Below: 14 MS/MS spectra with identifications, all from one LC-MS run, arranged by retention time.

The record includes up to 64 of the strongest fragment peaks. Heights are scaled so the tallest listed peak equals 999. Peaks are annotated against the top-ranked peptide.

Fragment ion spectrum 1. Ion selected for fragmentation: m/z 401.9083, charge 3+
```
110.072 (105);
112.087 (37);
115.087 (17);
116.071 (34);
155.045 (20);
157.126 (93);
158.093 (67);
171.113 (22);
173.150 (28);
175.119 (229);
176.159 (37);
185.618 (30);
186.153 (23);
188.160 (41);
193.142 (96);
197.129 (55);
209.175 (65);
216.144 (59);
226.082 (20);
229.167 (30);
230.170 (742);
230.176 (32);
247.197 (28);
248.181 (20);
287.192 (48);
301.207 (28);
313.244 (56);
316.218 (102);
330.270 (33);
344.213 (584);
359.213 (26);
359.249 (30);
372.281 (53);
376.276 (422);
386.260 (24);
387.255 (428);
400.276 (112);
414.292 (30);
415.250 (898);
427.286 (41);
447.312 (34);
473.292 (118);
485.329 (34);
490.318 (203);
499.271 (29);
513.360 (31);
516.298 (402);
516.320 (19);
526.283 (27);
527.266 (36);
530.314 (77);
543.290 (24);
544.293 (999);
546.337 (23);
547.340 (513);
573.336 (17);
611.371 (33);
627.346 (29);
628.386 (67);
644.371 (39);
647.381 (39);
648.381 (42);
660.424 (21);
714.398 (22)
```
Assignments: 171.113 is int(IG), 230.170 is tag ion, 316.218 is a1+, 344.213 is b1+, 359.249 is y1-NH3+, 376.276 is y1+, 387.255 is a2+, 415.250 is b2+, 473.292 is y2-NH3+, 490.318 is y2+, 516.298 is a3+, 526.283 is b3-H2O+, 527.266 is b3-NH3+, 530.314 is y3-NH3+, 544.293 is b3+, 547.340 is y3+, 660.424 is y4+, 714.398 is b5+
Matches: {"(tmt)-NAEIGNK(tmt)": 0.99}
Monoisotopic mass: 1202.7025 Da | Bonds covered: 6 of 6 | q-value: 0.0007 | Order not fixed by the main ion series: none

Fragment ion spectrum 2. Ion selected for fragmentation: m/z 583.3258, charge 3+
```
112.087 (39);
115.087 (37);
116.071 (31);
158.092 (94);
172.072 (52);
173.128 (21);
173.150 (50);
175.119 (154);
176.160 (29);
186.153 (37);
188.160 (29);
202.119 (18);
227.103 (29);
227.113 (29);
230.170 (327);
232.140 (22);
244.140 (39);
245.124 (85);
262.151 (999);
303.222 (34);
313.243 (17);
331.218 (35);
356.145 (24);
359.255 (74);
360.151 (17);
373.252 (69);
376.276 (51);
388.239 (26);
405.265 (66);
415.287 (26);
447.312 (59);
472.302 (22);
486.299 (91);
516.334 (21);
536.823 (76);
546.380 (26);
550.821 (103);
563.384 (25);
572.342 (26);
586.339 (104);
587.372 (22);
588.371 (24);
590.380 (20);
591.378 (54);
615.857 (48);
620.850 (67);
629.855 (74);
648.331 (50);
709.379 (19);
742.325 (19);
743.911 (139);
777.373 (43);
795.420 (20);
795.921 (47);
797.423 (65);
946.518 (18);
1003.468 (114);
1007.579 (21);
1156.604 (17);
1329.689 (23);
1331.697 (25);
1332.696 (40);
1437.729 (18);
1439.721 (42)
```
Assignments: 112.087 is immonium R-NH3, 158.092 is y1-NH3+, 175.119 is y1+, 227.103 is int(PE), 230.170 is tag ion, 244.140 is y2-H2O+, 245.124 is y2-NH3+, 262.151 is y2+, 303.222 is a1+, 331.218 is b1+, 356.145 is int(PEE), 360.151 is y3-NH3+, 373.252 is b3++, 388.239 is b2+, 415.287 is int(GK(tmt)), 486.299 is b5++, 550.821 is b6++, 586.339 is b7++, 620.850 is b8-H2O++, 629.855 is b8++, 648.331 is y6+, 709.379 is y11++, 743.911 is b10++, 777.373 is y7+, 1003.468 is y9+
Matches: {"(tmt)-TGK(tmt)PEEASLDSR": 0.99}
Monoisotopic mass: 1746.9518 Da | Bonds covered: 9 of 11 | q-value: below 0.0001 | From protein: Replication termination factor 2 (RTF2, Q9BY42) | Order not fixed by the main ion series: P4-E5, L9-D10

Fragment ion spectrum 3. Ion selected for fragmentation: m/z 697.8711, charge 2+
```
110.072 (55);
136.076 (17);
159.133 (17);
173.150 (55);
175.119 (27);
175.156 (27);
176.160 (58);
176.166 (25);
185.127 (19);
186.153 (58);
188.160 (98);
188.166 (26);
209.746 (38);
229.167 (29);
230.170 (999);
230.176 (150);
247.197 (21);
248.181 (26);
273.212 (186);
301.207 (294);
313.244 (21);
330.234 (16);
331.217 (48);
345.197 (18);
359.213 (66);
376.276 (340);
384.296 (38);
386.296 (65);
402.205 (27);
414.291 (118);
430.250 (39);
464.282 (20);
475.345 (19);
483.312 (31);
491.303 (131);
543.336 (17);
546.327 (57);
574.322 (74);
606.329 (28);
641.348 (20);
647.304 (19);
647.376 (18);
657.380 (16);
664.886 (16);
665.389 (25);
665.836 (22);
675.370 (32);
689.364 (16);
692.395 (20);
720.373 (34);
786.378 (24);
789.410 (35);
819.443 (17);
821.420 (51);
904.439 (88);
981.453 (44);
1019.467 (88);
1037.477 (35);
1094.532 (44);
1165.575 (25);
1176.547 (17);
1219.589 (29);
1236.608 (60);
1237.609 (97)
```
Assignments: 230.170 is tag ion, 273.212 is a1+, 301.207 is b1+, 376.276 is y1+, 386.296 is a2+, 402.205 is y5-H2O++, 414.291 is b2+, 491.303 is y2+, 546.327 is a3+, 574.322 is b3+, 606.329 is y3+, 647.376 is a4+, 675.370 is b4+, 689.364 is parent-NH3++, 720.373 is y4+, 789.410 is b5+, 821.420 is y5+, 904.439 is b6+, 981.453 is y6+, 1019.467 is b7+, 1094.532 is y7+
Matches: {"(tmt)-ALC(cam)TNDDK(tmt)": 0.99}
Monoisotopic mass: 1393.7277 Da | Bonds covered: 7 of 7 | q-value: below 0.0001 | From protein: Rho GTPase-activating protein 35 (ARHGAP35, Q9NRY4) | Order not fixed by the main ion series: none

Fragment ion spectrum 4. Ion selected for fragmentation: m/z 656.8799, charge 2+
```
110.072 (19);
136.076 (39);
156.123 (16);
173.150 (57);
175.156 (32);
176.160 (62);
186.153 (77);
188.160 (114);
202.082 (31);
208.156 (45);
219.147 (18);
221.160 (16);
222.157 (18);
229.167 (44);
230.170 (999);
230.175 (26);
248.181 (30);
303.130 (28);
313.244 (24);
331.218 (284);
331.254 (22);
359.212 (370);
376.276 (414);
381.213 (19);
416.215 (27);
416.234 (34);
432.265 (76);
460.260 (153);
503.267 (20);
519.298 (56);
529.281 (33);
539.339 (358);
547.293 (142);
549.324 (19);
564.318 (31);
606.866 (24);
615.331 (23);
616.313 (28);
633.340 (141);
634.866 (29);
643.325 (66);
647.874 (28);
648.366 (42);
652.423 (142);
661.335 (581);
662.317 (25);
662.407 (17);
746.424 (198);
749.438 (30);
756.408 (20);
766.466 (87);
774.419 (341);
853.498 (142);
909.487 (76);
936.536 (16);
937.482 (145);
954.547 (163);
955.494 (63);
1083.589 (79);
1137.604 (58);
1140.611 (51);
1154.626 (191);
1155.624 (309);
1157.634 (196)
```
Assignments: 136.076 is immonium Y, 202.082 is int(SN), 230.170 is tag ion, 303.130 is int(TSN), 331.218 is a1+, 359.212 is b1+, 376.276 is y1+, 416.215 is int(TSNL), 432.265 is a2+, 460.260 is b2+, 519.298 is a3+, 529.281 is b3-H2O+, 539.339 is y2+, 547.293 is b3+, 633.340 is a4+, 643.325 is b4-H2O+, 647.874 is parent-H2O++, 648.366 is parent-NH3++, 652.423 is y3+, 661.335 is b4+, 746.424 is a5+, 749.438 is y4-NH3+, 756.408 is b5-H2O+, 766.466 is y4+, 774.419 is b5+, 853.498 is y5+, 909.487 is a6+, 936.536 is y6-H2O+, 937.482 is b6+, 954.547 is y6+
Matches: {"(tmt)-ETSNLYK(tmt)": 0.99}
Monoisotopic mass: 1311.7440 Da | Bonds covered: 6 of 6 | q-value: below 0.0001 | Order not fixed by the main ion series: none

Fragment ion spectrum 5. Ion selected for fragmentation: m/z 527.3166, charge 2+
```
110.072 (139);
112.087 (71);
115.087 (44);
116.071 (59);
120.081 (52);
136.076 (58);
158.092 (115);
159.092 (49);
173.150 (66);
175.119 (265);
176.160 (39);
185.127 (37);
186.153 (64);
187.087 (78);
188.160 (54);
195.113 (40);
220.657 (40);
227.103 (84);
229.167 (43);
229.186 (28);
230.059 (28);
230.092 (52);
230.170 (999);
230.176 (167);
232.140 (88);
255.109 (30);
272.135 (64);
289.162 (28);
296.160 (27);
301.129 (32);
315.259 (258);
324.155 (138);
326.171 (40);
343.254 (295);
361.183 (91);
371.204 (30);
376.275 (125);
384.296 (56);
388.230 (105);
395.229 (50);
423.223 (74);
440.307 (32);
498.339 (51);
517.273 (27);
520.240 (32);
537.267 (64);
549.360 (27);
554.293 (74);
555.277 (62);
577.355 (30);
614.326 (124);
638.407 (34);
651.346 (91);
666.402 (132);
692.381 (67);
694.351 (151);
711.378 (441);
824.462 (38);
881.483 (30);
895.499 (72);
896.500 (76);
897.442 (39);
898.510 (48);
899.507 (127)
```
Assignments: 112.087 is immonium R-NH3, 158.092 is y1-NH3+, 175.119 is y1+, 230.170 is tag ion, 272.135 is y2-NH3+, 289.162 is y2+, 315.259 is a1+, 324.155 is int(PPE), 326.171 is int(PEV), 343.254 is b1+, 371.204 is y3-NH3+, 388.230 is y3+, 423.223 is int(PPEV), 440.307 is b2+, 517.273 is y4+, 537.267 is int(PPEVN), 614.326 is y5+, 638.407 is a4+, 666.402 is b4+, 694.351 is y6-NH3+, 711.378 is y6+
Matches: {"(tmt)-LPPEVNR": 0.99}
Monoisotopic mass: 1052.6181 Da | Bonds covered: 6 of 6 | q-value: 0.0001 | From protein: Splicing factor 3B subunit 6 (SF3B6, Q9Y3B4) | Order not fixed by the main ion series: none

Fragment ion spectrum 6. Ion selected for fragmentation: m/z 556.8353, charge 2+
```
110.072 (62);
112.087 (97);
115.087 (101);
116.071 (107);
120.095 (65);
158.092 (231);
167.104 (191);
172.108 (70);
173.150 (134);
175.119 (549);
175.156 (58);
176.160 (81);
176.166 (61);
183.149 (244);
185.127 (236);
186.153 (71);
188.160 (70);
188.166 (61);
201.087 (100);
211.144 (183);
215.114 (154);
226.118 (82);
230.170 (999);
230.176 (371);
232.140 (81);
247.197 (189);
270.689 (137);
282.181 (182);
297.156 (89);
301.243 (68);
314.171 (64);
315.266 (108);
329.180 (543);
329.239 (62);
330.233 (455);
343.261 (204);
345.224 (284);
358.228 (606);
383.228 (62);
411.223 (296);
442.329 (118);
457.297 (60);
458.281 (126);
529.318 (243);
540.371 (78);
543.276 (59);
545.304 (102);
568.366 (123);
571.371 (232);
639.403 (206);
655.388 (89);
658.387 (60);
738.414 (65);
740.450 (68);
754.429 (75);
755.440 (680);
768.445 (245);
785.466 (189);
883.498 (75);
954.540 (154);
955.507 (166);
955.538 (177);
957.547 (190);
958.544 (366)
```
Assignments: 112.087 is immonium R-NH3, 158.092 is y1-NH3+, 175.119 is y1+, 215.114 is y2-NH3+, 230.170 is tag ion, 232.140 is y2+, 282.181 is int(PIA), 314.171 is int(IAE), 330.233 is a1+, 345.224 is y3+, 358.228 is b1+, 411.223 is int(PIAE), 540.371 is a3+, 545.304 is y5+, 568.366 is b3+, 639.403 is b4+, 658.387 is y6+, 738.414 is y7-NH3+, 740.450 is a5+, 755.440 is y7+, 768.445 is b5+
Matches: {"(tmt)-QPIAEIGR": 0.99}
Monoisotopic mass: 1111.6552 Da | Bonds covered: 7 of 7 | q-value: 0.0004 | From protein: Cysteine desulfurase (NFS1, Q9Y697) | Order not fixed by the main ion series: none

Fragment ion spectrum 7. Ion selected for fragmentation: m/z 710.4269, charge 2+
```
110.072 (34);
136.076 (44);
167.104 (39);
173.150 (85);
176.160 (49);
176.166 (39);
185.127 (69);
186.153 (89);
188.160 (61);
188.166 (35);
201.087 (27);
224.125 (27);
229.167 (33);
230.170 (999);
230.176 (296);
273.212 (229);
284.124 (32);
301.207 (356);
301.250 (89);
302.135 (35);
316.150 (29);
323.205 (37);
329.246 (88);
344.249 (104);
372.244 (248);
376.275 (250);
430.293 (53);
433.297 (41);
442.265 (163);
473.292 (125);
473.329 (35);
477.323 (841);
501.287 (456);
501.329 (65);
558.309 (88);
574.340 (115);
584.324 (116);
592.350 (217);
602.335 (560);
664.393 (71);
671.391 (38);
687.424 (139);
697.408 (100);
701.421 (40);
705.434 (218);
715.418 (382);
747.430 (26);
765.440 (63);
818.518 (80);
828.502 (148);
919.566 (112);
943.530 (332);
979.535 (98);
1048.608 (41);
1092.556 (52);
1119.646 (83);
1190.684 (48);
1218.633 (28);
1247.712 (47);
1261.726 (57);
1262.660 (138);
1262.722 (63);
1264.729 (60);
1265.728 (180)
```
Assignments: 201.087 is int(AE), 230.170 is tag ion, 273.212 is a1+, 284.124 is int(AET-H2O), 301.207 is b1+, 302.135 is int(AET), 344.249 is a2+, 372.244 is b2+, 376.275 is y1+, 473.292 is a3+, 477.323 is y2+, 501.287 is b3+, 574.340 is y3-H2O+, 584.324 is b4-H2O+, 592.350 is y3+, 602.335 is b4+, 687.424 is y4-H2O+, 697.408 is b5-H2O+, 701.421 is parent-H2O++, 705.434 is y4+, 715.418 is b5+, 818.518 is y5+, 828.502 is b6+, 919.566 is y6+, 943.530 is b7+, 1048.608 is y7+, 1119.646 is y8+
Matches: {"(tmt)-AAETIIDTK(tmt)": 0.99}
Monoisotopic mass: 1418.8386 Da | Bonds covered: 8 of 8 | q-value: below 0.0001 | From protein: DNA-directed RNA polymerase I subunit RPA49 (POLR1E, Q9GZS1) | Order not fixed by the main ion series: none

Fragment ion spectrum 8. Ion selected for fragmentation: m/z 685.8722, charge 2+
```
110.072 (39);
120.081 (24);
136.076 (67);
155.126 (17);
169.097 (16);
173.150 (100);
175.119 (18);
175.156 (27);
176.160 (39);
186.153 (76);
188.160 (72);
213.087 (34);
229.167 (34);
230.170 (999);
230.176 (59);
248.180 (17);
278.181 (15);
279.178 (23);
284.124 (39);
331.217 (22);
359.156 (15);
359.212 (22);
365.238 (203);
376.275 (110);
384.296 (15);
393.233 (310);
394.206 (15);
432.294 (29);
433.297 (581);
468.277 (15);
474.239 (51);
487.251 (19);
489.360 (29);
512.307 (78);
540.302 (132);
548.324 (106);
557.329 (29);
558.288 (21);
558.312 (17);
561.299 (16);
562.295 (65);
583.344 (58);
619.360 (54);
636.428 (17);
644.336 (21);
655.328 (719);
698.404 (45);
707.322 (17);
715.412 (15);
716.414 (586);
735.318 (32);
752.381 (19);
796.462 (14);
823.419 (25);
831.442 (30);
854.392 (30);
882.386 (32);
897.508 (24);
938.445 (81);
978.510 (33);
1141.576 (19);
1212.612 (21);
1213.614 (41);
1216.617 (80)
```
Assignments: 120.081 is immonium F, 230.170 is tag ion, 331.217 is a1+, 359.212 is b1+, 376.275 is y1+, 474.239 is b2+, 489.360 is y2+, 636.428 is y3+, 707.322 is a4+, 735.318 is b4+, 796.462 is y4+, 854.392 is a5+, 882.386 is b5+, 897.508 is y5+
Matches: {"(tmt)-EDTC(cam)FLK(tmt)": 0.90}
Monoisotopic mass: 1369.7317 Da | Bonds covered: 6 of 6 | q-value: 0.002 | From protein: Tax1-binding protein 1 (TAX1BP1, Q86VP1) | Order not fixed by the main ion series: none

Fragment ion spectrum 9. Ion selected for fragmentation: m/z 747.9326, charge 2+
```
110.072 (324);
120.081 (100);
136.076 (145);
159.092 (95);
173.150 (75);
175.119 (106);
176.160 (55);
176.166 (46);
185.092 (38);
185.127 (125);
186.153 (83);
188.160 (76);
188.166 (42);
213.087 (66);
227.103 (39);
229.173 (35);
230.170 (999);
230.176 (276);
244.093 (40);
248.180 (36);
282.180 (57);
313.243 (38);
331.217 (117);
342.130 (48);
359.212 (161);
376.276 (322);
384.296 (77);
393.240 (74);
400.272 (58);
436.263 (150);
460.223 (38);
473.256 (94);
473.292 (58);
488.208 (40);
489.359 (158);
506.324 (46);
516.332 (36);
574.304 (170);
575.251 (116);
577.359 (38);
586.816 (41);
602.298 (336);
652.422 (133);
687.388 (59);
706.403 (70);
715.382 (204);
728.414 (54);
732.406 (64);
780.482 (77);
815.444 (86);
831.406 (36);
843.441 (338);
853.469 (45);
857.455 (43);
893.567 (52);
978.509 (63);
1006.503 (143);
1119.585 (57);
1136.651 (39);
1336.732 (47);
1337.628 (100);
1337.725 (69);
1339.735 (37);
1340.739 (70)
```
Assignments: 136.076 is immonium Y, 230.170 is tag ion, 331.217 is a1+, 359.212 is b1+, 376.276 is y1+, 473.256 is b2+, 489.359 is y2+, 574.304 is a3+, 602.298 is b3+, 652.422 is y3+, 687.388 is a4+, 715.382 is b4+, 780.482 is y4+, 815.444 is a5+, 843.441 is b5+, 893.567 is y5+, 978.509 is a6+, 1006.503 is b6+, 1119.585 is b7+, 1136.651 is y7+
Matches: {"(tmt)-ENELQYLK(tmt)": 0.99}
Monoisotopic mass: 1493.8495 Da | Bonds covered: 7 of 7 | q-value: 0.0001 | From protein: TRIO and F-actin-binding protein (TRIOBP, Q9H2D6) | Order not fixed by the main ion series: none

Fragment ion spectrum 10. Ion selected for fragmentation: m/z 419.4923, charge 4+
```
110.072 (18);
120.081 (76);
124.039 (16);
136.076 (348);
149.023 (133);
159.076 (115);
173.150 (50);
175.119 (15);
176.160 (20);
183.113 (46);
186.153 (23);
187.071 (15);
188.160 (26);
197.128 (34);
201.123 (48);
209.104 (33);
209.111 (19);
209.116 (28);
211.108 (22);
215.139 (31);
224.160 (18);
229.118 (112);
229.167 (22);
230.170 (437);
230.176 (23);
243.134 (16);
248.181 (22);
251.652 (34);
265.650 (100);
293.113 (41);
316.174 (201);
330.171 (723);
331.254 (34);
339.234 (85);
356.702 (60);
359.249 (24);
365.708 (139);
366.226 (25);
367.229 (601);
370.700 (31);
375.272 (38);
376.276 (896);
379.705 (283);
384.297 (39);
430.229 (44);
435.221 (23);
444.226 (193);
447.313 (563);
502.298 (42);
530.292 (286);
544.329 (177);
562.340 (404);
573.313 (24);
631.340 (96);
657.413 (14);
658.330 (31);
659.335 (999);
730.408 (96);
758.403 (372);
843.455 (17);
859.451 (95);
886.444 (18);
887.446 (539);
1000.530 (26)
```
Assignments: 110.072 is immonium H, 136.076 is immonium Y, 159.076 is int(DA-CO), 187.071 is int(DA), 201.123 is int(EV-CO), 211.108 is int(EV-H2O), 215.139 is int(EI-CO), 224.160 is y2++, 229.118 is int(EV), 230.170 is tag ion, 243.134 is int(EI), 265.650 is b2++, 293.113 is int(YE), 330.171 is b3++, 339.234 is a1+, 359.249 is y1-NH3+, 367.229 is b1+, 370.700 is b4-H2O++, 376.276 is y1+, 379.705 is b4++, 435.221 is b5-H2O++, 444.226 is b5++, 447.313 is y2+, 502.298 is a2+, 530.292 is b2+, 544.329 is y3-H2O+, 562.340 is y3+, 631.340 is a3+, 657.413 is y4-H2O+, 659.335 is b3+, 730.408 is a4+, 758.403 is b4+, 859.451 is a5+, 887.446 is b5+, 1000.530 is b6+
Matches: {"(tmt)-HYEVEILDAK(tmt)": 0.99}
Monoisotopic mass: 1673.9394 Da | Bonds covered: 9 of 9 | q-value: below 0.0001 | From protein: Very-long-chain enoyl-CoA reductase (TECR, Q9NZ01) | Order not fixed by the main ion series: none

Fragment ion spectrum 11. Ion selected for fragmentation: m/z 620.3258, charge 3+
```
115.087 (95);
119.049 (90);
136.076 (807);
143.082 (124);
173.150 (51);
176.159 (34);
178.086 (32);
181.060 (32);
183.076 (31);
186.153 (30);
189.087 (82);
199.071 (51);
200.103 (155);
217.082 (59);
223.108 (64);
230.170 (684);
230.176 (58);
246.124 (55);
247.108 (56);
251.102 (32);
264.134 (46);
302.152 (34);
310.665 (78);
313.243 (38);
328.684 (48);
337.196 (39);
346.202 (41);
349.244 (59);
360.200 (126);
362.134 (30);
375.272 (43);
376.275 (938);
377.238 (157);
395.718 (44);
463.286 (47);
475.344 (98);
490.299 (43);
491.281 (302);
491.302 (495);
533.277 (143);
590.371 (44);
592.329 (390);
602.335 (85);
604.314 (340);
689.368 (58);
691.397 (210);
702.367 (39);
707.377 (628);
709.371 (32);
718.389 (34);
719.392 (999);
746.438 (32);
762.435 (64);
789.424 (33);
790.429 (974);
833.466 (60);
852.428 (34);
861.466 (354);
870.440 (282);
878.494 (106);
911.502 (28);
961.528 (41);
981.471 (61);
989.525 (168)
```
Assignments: 115.087 is int(AA-CO), 136.076 is immonium Y, 143.082 is int(AA), 189.087 is int(SE-CO), 199.071 is int(SE-H2O), 200.103 is int(AQ), 217.082 is int(SE), 223.108 is int(YS-CO), 230.170 is tag ion, 251.102 is int(YS), 349.244 is a1+, 376.275 is y1+, 377.238 is b1+, 463.286 is a2+, 491.281 is b2+, 491.302 is y2+, 592.329 is a3+, 602.335 is y3-H2O+, 689.368 is y4-H2O+, 691.397 is a4+, 702.367 is b4-NH3+, 707.377 is y4+, 719.392 is b4+, 762.435 is a5+, 790.429 is b5+, 833.466 is a6+, 852.428 is y5-H2O+, 861.466 is b6+, 870.440 is y5+, 961.528 is a7+, 981.471 is y6-NH3+, 989.525 is b7+
Matches: {"(tmt)-FNEVAAQYSEDK(tmt)": 0.99}
Monoisotopic mass: 1857.9514 Da | Bonds covered: 9 of 11 | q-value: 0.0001 | From protein: Peptidyl-prolyl cis-trans isomerase NIMA-interacting 4 (PIN4, Q9Y237) | Order not fixed by the main ion series: E3-V4, S9-E10

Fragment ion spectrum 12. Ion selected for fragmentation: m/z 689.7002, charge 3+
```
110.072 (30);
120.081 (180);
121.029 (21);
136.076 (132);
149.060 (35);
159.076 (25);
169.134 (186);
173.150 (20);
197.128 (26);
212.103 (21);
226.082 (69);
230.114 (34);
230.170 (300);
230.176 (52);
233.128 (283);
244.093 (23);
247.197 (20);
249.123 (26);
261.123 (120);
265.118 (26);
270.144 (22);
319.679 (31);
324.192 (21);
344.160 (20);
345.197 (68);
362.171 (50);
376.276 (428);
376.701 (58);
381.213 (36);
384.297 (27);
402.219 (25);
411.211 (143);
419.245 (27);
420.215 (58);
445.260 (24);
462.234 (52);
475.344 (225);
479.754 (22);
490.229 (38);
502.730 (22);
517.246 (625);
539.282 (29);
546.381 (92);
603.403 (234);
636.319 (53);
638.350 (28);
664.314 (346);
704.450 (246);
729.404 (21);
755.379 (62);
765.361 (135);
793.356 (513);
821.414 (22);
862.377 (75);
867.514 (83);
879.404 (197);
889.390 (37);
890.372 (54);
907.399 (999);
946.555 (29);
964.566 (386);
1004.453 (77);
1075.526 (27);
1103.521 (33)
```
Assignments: 120.081 is immonium F, 136.076 is immonium Y, 159.076 is int(TG), 169.134 is int(PV-CO), 197.128 is int(PV), 212.103 is int(NP), 226.082 is int(EN-H2O), 230.114 is int(TGA), 230.170 is tag ion, 233.128 is int(PY-CO), 244.093 is int(EN), 261.123 is int(PY), 265.118 is int(YT), 344.160 is int(PYT-H2O), 345.197 is b1+, 362.171 is int(PYT), 376.276 is y1+, 402.219 is b2+, 475.344 is y2+, 490.229 is int(PYTGA), 517.246 is b3+, 546.381 is y3+, 603.403 is y4+, 636.319 is a4+, 664.314 is b4+, 704.450 is y5+, 765.361 is a5+, 793.356 is b5+, 867.514 is y6+, 879.404 is a6+, 889.390 is b6-H2O+, 890.372 is b6-NH3+, 907.399 is b6+, 946.555 is y7-H2O+, 964.566 is y7+, 1004.453 is b7+, 1075.526 is a8+, 1103.521 is b8+
Matches: {"(tmt)-DGDFENPVPYTGAVK(tmt)": 0.99}
Monoisotopic mass: 2066.0726 Da | Bonds covered: 14 of 14 | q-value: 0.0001 | From protein: Endoplasmic reticulum resident protein 29 (ERP29, P30040) | Order not fixed by the main ion series: none

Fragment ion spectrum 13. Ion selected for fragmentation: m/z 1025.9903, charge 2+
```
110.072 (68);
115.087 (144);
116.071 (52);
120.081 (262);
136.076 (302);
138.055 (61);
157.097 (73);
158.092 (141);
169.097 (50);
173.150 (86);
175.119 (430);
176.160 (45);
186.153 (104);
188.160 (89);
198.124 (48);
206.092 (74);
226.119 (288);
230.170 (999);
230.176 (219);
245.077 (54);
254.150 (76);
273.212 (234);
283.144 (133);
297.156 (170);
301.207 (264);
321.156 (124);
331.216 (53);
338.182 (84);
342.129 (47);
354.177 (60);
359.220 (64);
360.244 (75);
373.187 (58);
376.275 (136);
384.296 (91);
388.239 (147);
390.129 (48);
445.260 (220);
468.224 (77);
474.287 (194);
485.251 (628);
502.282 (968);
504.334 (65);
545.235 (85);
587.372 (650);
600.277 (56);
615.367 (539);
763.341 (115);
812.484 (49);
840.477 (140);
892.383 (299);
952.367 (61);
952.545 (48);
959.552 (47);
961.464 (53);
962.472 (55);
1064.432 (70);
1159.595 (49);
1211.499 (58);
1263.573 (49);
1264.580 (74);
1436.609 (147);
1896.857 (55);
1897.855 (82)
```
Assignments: 120.081 is immonium F, 136.076 is immonium Y, 158.092 is y1-NH3+, 175.119 is y1+, 198.124 is int(PQ-CO), 226.119 is int(PQ), 230.170 is tag ion, 245.077 is int(DE), 273.212 is a1+, 301.207 is b1+, 321.156 is y2-NH3+, 338.182 is y2+, 360.244 is a2+, 373.187 is int(PQF), 388.239 is b2+, 445.260 is b3+, 468.224 is y3-NH3+, 474.287 is a4+, 485.251 is y3+, 502.282 is b4+, 545.235 is int(PQFGD), 587.372 is a5+, 600.277 is y4+, 615.367 is b5+, 763.341 is y5+, 812.484 is a7+, 840.477 is b7+, 892.383 is y6+, 1064.432 is y8+, 1159.595 is b10+, 1211.499 is y9+, 1436.609 is y11+
Matches: {"(tmt)-ASGGLPQFGDEYDFYR": 0.99}
Monoisotopic mass: 2049.9635 Da | Bonds covered: 13 of 15 | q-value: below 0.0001 | From protein: Exosome complex component 10 (EXOSC10, Q01780) | Order not fixed by the main ion series: P6-Q7, G9-D10

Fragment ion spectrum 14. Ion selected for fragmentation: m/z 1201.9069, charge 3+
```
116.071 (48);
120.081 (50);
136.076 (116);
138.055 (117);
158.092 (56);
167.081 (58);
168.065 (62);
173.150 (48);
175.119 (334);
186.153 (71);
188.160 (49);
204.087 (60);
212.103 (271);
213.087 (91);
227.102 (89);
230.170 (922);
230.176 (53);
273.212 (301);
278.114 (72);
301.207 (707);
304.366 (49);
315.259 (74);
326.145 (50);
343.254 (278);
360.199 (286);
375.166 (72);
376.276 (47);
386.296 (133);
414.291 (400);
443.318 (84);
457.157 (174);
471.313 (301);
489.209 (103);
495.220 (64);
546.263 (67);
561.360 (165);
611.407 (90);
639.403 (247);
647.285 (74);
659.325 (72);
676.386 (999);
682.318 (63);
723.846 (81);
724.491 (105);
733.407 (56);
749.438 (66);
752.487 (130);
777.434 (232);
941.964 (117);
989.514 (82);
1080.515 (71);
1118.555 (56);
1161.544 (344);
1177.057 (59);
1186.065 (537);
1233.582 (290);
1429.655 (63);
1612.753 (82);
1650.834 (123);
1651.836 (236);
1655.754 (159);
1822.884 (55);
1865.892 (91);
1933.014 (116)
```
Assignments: 120.081 is immonium F, 136.076 is immonium Y, 158.092 is y1-NH3+, 175.119 is y1+, 212.103 is int(PN), 213.087 is int(PD), 227.102 is int(PE), 230.170 is tag ion, 273.212 is a1+, 278.114 is int(NY), 301.207 is b1+, 360.199 is y3+, 375.166 is int(PNY), 386.296 is a2+, 414.291 is b2+, 457.157 is int(PDED), 489.209 is int(PNYN), 546.263 is y5+, 561.360 is b3+, 659.325 is y12++, 676.386 is b4+, 723.846 is y13++, 749.438 is a5+, 777.434 is b5+, 941.964 is y17++, 989.514 is b7+, 1080.515 is y19++, 1118.555 is b8+, 1161.544 is y11+, 1177.057 is y21-H2O++, 1186.065 is y21++, 1233.582 is b9+, 1429.655 is y13-NH3+, 1655.754 is y15-NH3+, 1865.892 is y17-NH3+
Matches: {"(tmt)-AIFDTPDEDPNYNPLPEERPGGFAWGEGQR": 0.99}
Monoisotopic mass: 3602.6905 Da | Bonds covered: 16 of 29 | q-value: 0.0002 | From protein: Derlin-2 (DERL2, Q9GZP9) | Order not fixed by the main ion series: P6-D7, P10-N11, Y12-N13, P14-E17, P20-W25, G26-E27, G28-Q29

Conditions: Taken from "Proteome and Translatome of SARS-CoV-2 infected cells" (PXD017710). Sample origin: Homo sapiens. Experimental condition: run type: fraction series; material: cells; fraction: 3. The proteins had been digested by trypsin. Setup: Q Exactive HF, HCD.